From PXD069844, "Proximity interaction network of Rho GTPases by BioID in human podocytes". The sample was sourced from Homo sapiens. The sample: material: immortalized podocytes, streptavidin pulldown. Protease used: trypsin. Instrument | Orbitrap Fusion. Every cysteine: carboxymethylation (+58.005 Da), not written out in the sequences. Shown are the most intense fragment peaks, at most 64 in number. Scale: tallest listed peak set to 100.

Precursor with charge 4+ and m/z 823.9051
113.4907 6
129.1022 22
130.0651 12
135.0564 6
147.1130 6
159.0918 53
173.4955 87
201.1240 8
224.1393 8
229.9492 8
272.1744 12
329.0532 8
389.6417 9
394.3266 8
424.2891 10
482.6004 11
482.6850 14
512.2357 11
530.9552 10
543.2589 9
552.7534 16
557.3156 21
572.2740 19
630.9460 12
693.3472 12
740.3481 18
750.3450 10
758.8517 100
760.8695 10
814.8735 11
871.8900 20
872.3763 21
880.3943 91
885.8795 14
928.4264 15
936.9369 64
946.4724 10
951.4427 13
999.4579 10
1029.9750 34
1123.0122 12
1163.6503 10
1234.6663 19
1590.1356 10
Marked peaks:
ion	m/z
y2 +PR	272.1744
y4 +ER	557.3156
y9++	552.7534
y13++	758.8517
y15++ +NE	880.3943
y16++ +I	936.9369
y17++ +W	1029.9750
y19++ +DA	1123.0122
b4	424.2891
b11	1163.6503
b12 +A	1234.6663
y8-H2O	999.4579
y13-NH3++	750.3450
y15-NH3++	871.8900
y16-NH3++	928.4264
int(LS)	201.1240
int(PEGLD)	512.2357
int(WINE)	543.2589
immonium W	159.0918
Call: KVPVPEGLDLDAWINEPLSDSESEDERPR, probability 0.90
Mods: none; Monoisotopic mass: 3291.5895 Da; Error: +0.5 ppm; Backbone bonds with an ion: 10 of 28; From protein: AP-3 complex subunit delta-1 (AP3D1, O14617); Position in protein: 614-642; Observed mass: 3291.591 Da; Residues whose order the peaks leave open: K1-V4, P5-L10, N15-E16, P17-D20, S21-D25, E26-R27, P28-R29